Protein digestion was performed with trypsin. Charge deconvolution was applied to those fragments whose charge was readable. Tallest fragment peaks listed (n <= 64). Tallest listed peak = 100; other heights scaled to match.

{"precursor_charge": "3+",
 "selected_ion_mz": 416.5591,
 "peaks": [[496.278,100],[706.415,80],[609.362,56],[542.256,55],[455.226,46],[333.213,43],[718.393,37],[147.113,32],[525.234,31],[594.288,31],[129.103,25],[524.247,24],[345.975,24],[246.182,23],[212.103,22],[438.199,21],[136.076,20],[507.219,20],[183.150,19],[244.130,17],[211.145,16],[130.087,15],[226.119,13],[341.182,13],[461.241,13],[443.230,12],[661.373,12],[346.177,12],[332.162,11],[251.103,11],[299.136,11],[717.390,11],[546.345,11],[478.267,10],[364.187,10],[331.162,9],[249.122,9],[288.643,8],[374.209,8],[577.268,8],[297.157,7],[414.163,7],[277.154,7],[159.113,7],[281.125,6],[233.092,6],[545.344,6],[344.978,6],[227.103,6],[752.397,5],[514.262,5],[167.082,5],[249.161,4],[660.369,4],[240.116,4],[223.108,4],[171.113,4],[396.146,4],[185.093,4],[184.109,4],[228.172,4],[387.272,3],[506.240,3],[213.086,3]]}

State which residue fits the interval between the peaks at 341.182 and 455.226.
With a residue mass of 114.043, asparagine (N) matches the gap of 114.044.

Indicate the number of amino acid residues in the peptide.
The peptide has 11 residues.

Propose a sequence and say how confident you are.
KDPNSPLYSVK, near certain

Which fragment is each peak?
129.103: y1-H2O; 130.087: y1-NH3; 136.076: immonium Y; 147.113: y1; 167.082: internal-SP-H2O; 183.150: internal-PL-CO; 184.109: internal-PN-CO; 185.093: internal-SP; 211.145: internal-PL; 212.103: internal-PN; 213.086: internal-DP; 223.108: internal-YS-CO; 226.119: b2-H2O; 227.103: b2-NH3; 228.172: y2-H2O; 233.092: internal-YS-H2O; 244.130: b2; 246.182: y2; 249.161: internal-LY-CO; 251.103: internal-YS; 277.154: internal-LY; 281.125: internal-PNS-H2O; 299.136: internal-PNS; 333.213: y3; 341.182: b3; 346.177: internal-LYS-H2O; 364.187: internal-LYS; 374.209: internal-PLY; 414.163: internal-DPNS; 438.199: b4-NH3; 455.226: b4; 461.241: internal-SPLY; 478.267: y4-H2O; 496.278: y4; 514.262: a5; 524.247: b5-H2O; 525.234: b5-NH3; 542.256: b5; 609.362: y5; 706.415: y6; 752.397: b7

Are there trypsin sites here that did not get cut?
Yes, 1: after K1.